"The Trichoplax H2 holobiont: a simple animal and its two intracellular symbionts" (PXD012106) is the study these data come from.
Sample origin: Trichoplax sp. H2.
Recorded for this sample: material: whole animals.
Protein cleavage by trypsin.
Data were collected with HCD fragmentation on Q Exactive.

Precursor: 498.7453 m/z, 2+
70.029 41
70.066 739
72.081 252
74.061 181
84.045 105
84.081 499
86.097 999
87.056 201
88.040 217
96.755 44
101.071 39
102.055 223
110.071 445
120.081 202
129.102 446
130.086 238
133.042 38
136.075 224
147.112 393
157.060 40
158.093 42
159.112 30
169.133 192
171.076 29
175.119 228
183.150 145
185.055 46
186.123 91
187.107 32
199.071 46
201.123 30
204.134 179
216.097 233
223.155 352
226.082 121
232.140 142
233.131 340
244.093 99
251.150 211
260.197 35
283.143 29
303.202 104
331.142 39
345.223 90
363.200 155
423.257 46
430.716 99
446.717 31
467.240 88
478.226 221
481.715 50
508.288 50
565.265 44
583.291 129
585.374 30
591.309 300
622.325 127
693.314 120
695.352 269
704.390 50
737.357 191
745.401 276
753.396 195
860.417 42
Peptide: NEGLC[+57.0215]YIK (prob. 0.98)
Modifications: carbamidomethylation on C5
Calculated mass: 995.4746 Da
Explained intensity: 39%
Protein: Calponin-homology (CH) domain-containing protein (TRIADDRAFT_62084, B3SCS9)
Measured neutral mass: 995.476 Da
Explained peaks: 86.097 imm. L/I, 84.081 imm. K-NH3, 129.102 y1-H2O, 147.112 y1, 130.086 y1-NH3, 216.097 a2, 136.075 imm. Y, 102.055 imm. E, 87.056 a1, 753.396 y6, 583.291 y4, 226.082 b2-H2O, 84.045 imm. E-H2O, 244.093 b2, 423.257 y3, 331.142 int. GLC[+57.0215], 133.042 imm. C(cam), 260.197 y2
Probable second peptide in the scan: KYDSAAGPIIDSTR, charge 3, m/z 498.59; its peaks: 175.119 y1, 363.200 y3, 478.226 y4, 565.265 b5, 591.309 y5, 704.390 y6